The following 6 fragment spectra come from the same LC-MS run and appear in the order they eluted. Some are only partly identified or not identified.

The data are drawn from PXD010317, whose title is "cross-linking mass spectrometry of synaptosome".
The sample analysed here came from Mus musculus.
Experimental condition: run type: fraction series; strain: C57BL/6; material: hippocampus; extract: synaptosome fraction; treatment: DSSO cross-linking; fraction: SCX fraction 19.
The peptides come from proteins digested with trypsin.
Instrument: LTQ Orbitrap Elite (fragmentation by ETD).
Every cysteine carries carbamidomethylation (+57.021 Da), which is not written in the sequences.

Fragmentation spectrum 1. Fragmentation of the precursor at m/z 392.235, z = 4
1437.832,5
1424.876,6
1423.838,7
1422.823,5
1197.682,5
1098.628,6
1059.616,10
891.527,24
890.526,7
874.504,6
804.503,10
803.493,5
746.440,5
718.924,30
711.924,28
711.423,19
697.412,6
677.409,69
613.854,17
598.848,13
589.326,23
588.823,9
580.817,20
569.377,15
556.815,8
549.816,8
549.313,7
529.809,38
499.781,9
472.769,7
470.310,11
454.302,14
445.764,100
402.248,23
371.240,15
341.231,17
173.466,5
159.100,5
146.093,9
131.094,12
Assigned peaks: 445.764 = c8(2+); 677.409 = z7; 529.809 = c10(2+); 718.924 = c14(2+); 711.924 = z14(2+)+i; 402.248 = c7(2+); 711.423 = z14(2+); 341.231 = z3; 613.854 = c12(2+); 371.240 = c3; 569.377 = c5; 454.302 = y4; 598.848 = z12(2+); 131.094 = z1; 470.310 = c4; 146.093 = c1; 499.781 = z10(2+); 549.816 = z11(2+)+i; 890.526 = c8; 549.313 = z11(2+); 1098.628 = z11+H; 803.493 = c7
Call: QKPVVHPSAPAPLPK (confidence 99%)
Modified residues: none | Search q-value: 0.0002 | Taxon: Mus musculus

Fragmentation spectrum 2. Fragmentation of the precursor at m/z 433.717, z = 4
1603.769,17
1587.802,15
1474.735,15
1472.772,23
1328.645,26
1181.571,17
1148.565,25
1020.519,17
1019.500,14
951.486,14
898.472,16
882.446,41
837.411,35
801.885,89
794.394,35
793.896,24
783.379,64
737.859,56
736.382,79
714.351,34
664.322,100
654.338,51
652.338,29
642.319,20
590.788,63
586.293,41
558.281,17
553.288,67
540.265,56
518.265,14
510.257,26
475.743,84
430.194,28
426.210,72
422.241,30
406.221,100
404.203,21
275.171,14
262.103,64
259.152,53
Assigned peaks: 406.221 = z3; 664.322 = c11(2+); 801.885 = c13(2+); 475.743 = c8(2+); 736.382 = z12(2+); 426.210 = c7(2+); 553.288 = z4; 783.379 = z6; 262.103 = c2; 590.788 = c10(2+); 737.859 = c12(2+); 540.265 = c9(2+); 259.152 = z2; 654.338 = z5; 882.446 = z7; 586.293 = c5; 794.394 = z13(2+)+i; 714.351 = c6; 422.241 = y3; 652.338 = z10(2+); 430.194 = c4; 510.257 = z8(2+); 1148.565 = z9+H; 793.896 = z13(2+); 1472.772 = z12+H; 1020.519 = z8+H; 898.472 = y7; 275.171 = y2; 1019.500 = z8
Call: EDAPRQHVETFFQK (confidence 99%)
Modified residues: none | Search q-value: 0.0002 | Taxon: Mus musculus

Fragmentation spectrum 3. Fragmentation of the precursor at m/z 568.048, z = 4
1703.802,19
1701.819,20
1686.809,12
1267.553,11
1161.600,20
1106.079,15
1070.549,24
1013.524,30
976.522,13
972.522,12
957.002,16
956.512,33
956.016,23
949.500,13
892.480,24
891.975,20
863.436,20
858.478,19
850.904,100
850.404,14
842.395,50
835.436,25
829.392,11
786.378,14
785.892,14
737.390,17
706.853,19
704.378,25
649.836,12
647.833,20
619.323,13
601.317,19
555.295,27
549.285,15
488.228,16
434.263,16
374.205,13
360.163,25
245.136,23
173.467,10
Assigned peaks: 956.512 = c16(2+)+i; 1013.524 = c17(2+); 555.295 = c9(2+); 704.378 = c12(2+); 835.436 = c14(2+); 360.163 = z3; 1070.549 = c18(2+); 892.480 = c15(2+)+i; 956.016 = c16(2+); 245.136 = z2; 647.833 = c11(2+); 863.436 = z7; 891.975 = c15(2+); 1161.600 = z10; 706.853 = z12(2+); 858.478 = c7; 488.228 = z4; 976.522 = z8; 374.205 = c3; 619.323 = c10(2+); 649.836 = z11(2+); 972.522 = c8
Call: QIDNLRTNHQGIYVLQDNK (confidence 99%)
Modified residues: none | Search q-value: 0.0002 | Taxon: Mus musculus

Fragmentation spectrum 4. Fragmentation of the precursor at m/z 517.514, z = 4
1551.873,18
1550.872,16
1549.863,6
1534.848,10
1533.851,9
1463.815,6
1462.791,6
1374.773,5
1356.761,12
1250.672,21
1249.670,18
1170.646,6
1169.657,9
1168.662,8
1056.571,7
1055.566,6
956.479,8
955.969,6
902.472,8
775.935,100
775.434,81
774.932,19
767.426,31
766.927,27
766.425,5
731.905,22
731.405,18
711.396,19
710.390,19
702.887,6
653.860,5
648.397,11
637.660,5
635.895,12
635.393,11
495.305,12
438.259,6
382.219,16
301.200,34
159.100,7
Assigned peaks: 159.100 = z1
Call: [Gln->pyro-Glu]-QEAAEEREAIRGFTIAHR (confidence 45%)

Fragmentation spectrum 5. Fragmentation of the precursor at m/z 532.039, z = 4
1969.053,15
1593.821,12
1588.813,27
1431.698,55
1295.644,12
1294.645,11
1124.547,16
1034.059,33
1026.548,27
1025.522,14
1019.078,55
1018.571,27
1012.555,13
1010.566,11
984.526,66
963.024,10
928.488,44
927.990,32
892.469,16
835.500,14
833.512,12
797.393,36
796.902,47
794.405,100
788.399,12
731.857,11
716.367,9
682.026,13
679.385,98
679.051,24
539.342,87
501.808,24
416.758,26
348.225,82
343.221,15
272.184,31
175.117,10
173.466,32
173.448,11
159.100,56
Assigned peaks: 794.405 = c14(2+); 539.342 = z5; 348.225 = z6(2+); 984.526 = c18(2+); 159.100 = z1; 1431.698 = c13; 928.488 = c17(2+)+i; 927.990 = c17(2+); 272.184 = z2; 1026.548 = z18(2+); 416.758 = z7(2+); 501.808 = z9(2+); 892.469 = c16(2+); 1124.547 = c10; 343.221 = z3; 833.512 = z7+H; 1295.644 = c12+i; 1294.645 = c12; 175.117 = y1
Call: GYECVLSIQGAVHRVPALR (confidence 90%)
Modified residues: only the fixed ones | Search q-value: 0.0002 | Taxon: Mus musculus

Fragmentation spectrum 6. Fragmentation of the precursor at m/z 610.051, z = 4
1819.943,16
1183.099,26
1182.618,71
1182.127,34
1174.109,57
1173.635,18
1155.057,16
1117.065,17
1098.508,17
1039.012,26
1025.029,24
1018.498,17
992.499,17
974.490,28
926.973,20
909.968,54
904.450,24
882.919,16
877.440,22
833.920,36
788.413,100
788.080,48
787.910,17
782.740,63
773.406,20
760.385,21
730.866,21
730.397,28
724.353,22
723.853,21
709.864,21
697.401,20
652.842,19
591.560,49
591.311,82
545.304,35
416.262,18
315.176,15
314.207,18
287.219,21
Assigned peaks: 724.353 = z12(2+)+i; 723.853 = z12(2+); 730.866 = c12(2+); 992.499 = c8
Call: LLYMHM[Oxidation]LGYPAHFGQLECLK (confidence 30%) / LLYM[Oxidation]HMLGYPAHFGQLECLK (confidence 30%)